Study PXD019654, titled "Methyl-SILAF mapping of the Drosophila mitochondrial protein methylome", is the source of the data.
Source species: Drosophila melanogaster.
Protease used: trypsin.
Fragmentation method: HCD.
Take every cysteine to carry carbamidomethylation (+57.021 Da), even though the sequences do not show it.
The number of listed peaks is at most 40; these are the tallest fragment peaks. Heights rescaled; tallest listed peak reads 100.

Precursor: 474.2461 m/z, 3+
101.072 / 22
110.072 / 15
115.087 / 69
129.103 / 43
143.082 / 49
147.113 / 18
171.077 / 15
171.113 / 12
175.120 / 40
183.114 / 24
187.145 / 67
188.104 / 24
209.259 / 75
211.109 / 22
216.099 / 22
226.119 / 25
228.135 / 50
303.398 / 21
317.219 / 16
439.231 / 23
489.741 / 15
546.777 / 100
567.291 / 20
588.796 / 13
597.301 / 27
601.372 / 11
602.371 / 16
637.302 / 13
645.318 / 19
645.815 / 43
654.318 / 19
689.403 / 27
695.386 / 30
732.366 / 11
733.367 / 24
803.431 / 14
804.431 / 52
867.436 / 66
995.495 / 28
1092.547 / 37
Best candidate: INTPQGDKQTYR
How sure: 99%
Alternative assignments: none in contention
Modified residues: none
Calculated mass: 1419.7106 Da
From protein: Mitochondrial transcription factor A, isoform B (TFAM, Q86BR8)
Organism: Drosophila melanogaster
Observed mass: 1419.716 Da
Explained peaks: 101.072 is Imm-Q, 175.120 is y1, 188.104 is NT-CO internal, 211.109 is b2-NH3, 216.099 is NT internal, 226.119 is PQ internal, 228.135 is b2, 439.231 is y3, 489.741 is y8-NH3 2+, 546.777 is y9 2+, 567.291 is y4, 597.301 is y10 2+, 645.318 is y11-H2O 2+, 645.815 is y11-NH3 2+, 654.318 is y11 2+, 695.386 is y5, 867.436 is y7, 995.495 is y8, 1092.547 is y9